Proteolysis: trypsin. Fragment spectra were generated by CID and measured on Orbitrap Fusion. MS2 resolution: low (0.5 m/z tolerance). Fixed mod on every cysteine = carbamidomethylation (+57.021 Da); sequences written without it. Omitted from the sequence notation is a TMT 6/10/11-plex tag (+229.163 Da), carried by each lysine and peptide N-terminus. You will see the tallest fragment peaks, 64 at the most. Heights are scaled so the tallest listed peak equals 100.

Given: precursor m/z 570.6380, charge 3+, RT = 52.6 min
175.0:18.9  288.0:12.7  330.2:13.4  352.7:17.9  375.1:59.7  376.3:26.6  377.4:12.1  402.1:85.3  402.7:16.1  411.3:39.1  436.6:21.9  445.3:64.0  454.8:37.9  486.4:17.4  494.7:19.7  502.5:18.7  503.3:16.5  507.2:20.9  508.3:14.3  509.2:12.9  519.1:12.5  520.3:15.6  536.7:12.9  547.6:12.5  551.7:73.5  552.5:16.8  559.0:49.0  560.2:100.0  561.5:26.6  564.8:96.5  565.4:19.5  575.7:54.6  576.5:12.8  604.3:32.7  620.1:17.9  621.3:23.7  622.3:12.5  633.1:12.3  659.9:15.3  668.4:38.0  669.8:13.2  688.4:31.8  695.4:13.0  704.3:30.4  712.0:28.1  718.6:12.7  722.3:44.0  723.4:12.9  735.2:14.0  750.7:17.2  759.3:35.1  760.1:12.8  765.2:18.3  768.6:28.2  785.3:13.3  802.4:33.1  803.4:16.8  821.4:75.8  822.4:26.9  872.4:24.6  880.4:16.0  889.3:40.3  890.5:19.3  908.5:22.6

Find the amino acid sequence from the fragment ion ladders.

Precursor neutral mass is 1708.892 Da (m/z 570.6380, charge state 3+).

Series: y; read from: C-terminus; start: water plus a proton (19.018):
y1 175.0: +156.0 = R
y2 288.0: +113.0 = L/I
y3 375.1: +87.1 = S
y4 503.3: +128.2 = Q
y5 560.2: +56.9 = G
y6 688.4: +128.2 = Q
y7 802.4: +114.0 = N
y8 889.3: +86.9 = S
Between the last y ion and the whole peptide (MH+): 820.6 = a gap, left open

b ions read from the N-terminal end; the starting point is a proton (1.007):
b(n) 621.3: +620.3 = a gap, left open
b(n) 722.3: +101.0 = T
b(n) 821.4: +99.1 = V
b(n) 908.5: +87.1 = S

These singly charged ions give only part of the sequence: [620.3 Da]TVSNQGQSLR. Each L may be isoleucine.

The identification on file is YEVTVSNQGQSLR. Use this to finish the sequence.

620.3 Da is [TMT6plex]-YEV, whose residues add up to 620.337.
The peptide's calculated mass is 1708.895 Da.

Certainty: 0.99
Interpreted peaks: 175.0 y(1); 288.0 y(2); 375.1 y(3); 402.1 y(7)++; 445.3 y(8)++; 454.8 b(6)++; 494.7 y(9)++; 503.3 y(4); 560.2 y(5); 564.8 prec-H2O+++; 575.7 b(8)++; 604.3 b(9)++; 621.3 b(3); 622.3 b(3) isotope; 668.4 b(10)++; 688.4 y(6); 704.3 b(4)-H2O; 712.0 b(11)++; 722.3 b(4); 723.4 b(4) isotope; 759.3 b(12)-H2O++; 768.6 b(12)++; 785.3 y(7)-NH3; 802.4 y(7); 821.4 b(5); 822.4 b(5) isotope; 872.4 y(8)-NH3; 889.3 y(8); 908.5 b(6)